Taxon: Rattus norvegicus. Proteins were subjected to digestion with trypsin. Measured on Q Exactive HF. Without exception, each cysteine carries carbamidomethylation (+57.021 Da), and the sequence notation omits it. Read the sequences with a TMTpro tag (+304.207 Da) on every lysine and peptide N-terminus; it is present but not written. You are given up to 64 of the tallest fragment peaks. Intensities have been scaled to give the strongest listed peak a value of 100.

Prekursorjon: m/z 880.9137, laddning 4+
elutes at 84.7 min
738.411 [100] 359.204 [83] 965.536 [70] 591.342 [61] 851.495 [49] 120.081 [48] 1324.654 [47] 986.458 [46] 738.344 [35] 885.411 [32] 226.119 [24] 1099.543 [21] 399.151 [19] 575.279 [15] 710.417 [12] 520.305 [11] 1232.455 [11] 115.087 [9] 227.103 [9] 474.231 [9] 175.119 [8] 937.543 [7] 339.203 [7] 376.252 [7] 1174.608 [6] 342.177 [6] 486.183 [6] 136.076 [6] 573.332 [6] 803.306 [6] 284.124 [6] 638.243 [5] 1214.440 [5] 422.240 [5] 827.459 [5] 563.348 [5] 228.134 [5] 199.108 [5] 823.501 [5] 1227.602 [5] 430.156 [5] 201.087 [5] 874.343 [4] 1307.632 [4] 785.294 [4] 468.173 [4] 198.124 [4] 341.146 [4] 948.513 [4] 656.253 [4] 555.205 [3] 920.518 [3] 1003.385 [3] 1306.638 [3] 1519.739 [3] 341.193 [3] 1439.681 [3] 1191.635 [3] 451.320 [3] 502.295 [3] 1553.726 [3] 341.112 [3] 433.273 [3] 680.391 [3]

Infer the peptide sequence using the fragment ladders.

The precursor m/z of 880.9137 at charge 4+ translates to a neutral mass of 3519.626 Da.

y series, read from the C-terminus, starting from water plus a proton (19.018):
y1 175.119: +156.101 = R
y3 359.204: +184.085 = a gap that could be P + S
y4 474.231: +115.027 = D
y5 575.279: +101.048 = T
y6 738.344: +163.065 = Y
y7 885.411: +147.067 = F
y8 986.458: +101.047 = T
y9 1099.543: +113.085 = L/I
y10 1227.602: +128.059 = Q
y11 1324.654: +97.052 = P
y12 1439.681: +115.027 = D
y13 1553.726: +114.045 = N
MH+ - last y ion: 1966.91 = residues left unassigned

For the b series, read from the N-terminus and start from a proton (1.007):
b1 376.252: +375.245 = A with the terminal +304.21
b2 433.273: +57.021 = G
b3 520.305: +87.032 = S
b4 591.342: +71.037 = A
b5 738.411: +147.069 = F
b6 851.495: +113.084 = L/I
b7 965.536: +114.041 = N
b9 1191.635: +226.099 = a gap that could be E + P

The complement of y 1553.726 lies 776.28 from b 1191.635: residues left unassigned

Together the steps give AGSAFLN<226.099><776.28>NDPQLTFYTD<184.085>R, with each open stretch written as its mass. Read L as L or I.

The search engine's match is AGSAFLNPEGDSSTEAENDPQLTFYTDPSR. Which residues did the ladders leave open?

- PE: calculated 226.095, observed 226.099
- GDSSTEAE: calculated 776.282, observed 776.28
- PS: calculated 184.085, observed 184.085
Peptide mass: 3519.624 Da (calculated).

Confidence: 99%
Peak assignments:
120.081 imm. F
136.076 imm. Y
175.119 y1
198.124 internal PQ-CO
199.108 internal PE-CO
201.087 internal EA
226.119 internal PQ
227.103 internal PE
228.134 internal LN
284.124 internal PEG
339.203 internal PQL
341.146 internal NPE
341.193 y3-H2O
342.177 y3-NH3
359.204 y3
376.252 b1
399.151 internal PEGD
430.156 internal AEND
433.273 b2
474.231 y4
486.183 internal PEGDS
502.295 b3-H2O
520.305 b3
563.348 a4
573.332 b4-H2O
575.279 y5
591.342 b4
710.417 a5
738.344 y6
738.411 b5
823.501 a6
851.495 b6
885.411 y7
937.543 a7
948.513 b7-NH3
965.536 b7
986.458 y8
1099.543 y9
1174.608 b9-NH3
1191.635 b9
1227.602 y10
1306.638 y11-H2O
1307.632 y11-NH3
1324.654 y11
1439.681 y12
1519.739 b13-H2O
1553.726 y13